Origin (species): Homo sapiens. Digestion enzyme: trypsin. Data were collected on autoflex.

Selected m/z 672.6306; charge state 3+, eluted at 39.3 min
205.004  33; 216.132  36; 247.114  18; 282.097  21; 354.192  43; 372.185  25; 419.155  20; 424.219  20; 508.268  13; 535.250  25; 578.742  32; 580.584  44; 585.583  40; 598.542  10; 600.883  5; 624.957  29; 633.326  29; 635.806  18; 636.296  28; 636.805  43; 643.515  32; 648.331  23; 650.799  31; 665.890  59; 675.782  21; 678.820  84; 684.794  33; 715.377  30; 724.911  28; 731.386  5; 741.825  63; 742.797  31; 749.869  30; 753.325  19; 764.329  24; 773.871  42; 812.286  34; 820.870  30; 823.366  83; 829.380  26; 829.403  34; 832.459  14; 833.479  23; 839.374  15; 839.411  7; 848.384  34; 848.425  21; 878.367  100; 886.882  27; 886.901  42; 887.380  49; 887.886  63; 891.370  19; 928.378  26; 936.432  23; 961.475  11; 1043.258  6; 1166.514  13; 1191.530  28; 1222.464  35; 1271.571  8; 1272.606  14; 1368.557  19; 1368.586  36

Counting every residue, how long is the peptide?
Residue count: 17.

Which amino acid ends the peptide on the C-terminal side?
Lysine, i.e. K.

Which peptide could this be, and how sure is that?
GSVQYLPDLDDKNS[+79.9663]QEK (very high, 99%)

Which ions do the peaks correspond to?
a3 = 216.132 | b4 = 372.185 | b5 = 535.250 | y9^2+ = 578.742 | y11-98^2+ = 635.806 | b6 = 648.331 | y11-18^2+ = 675.782 | y11^2+ = 684.794 | y6-98 = 715.377 | y13-98^2+ = 773.871 | y14-17^2+ = 878.367 | y14^2+ = 886.882 | y14^2+ 13C = 887.380 | y14^2+ 13C2 = 887.886 | y7 = 928.378 | y15^2+ = 936.432 | y11 = 1368.557

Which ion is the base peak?
m/z 878.367 = y14-17^2+; the last 14 residues (QYLPDLDDKNSQEK), charge 2+ after loss of ammonia.

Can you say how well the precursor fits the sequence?
The calculated m/z equals 672.6368; accordingly, the error equals -9.2 ppm.

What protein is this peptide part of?
Fetuin-B (FETUB, Q9UGM5), residues 302 to 318.